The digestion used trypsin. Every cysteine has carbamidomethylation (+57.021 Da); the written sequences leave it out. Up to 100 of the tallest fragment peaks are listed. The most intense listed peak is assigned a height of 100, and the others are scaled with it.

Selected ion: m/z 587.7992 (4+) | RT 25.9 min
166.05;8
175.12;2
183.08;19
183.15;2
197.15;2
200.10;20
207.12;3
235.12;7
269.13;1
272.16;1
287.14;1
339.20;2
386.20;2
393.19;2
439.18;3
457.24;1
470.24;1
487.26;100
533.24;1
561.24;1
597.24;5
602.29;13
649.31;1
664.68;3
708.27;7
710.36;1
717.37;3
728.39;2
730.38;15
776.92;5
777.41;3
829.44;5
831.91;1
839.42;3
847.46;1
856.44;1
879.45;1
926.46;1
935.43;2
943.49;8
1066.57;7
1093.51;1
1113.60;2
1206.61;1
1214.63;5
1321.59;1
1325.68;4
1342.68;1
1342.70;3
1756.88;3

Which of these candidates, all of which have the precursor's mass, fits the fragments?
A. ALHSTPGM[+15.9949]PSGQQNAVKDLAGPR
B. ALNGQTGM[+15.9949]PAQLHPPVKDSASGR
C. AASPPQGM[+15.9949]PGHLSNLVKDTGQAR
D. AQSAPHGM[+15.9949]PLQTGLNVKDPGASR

D fits best. Matched b and y ions: 1 for A, 1 for B, 1 for C and 15 for D.

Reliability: 99%
Assigned peaks:
  175.12 y1
  183.08 b2-NH3
  200.10 b2
  207.12 internal-PH-CO
  235.12 internal-PH
  269.13 b3-H2O
  272.16 internal-TGL
  287.14 b3
  339.20 internal-PLQ
  386.20 internal-TGLN
  393.19 internal-SAPH
  439.18 internal-PHGM[+15.9949]
  457.24 internal-NVKD
  470.24 y5-NH3
  487.26 y5
  602.29 y6
  649.31 b7
  728.39 y14++
  730.38 y7
  776.92 y15++
  829.44 y8
  926.46 y9-NH3
  943.49 y9
  1113.60 y11
  1214.63 y12
  1325.68 y13-NH3
  1342.70 y13
  1756.88 y17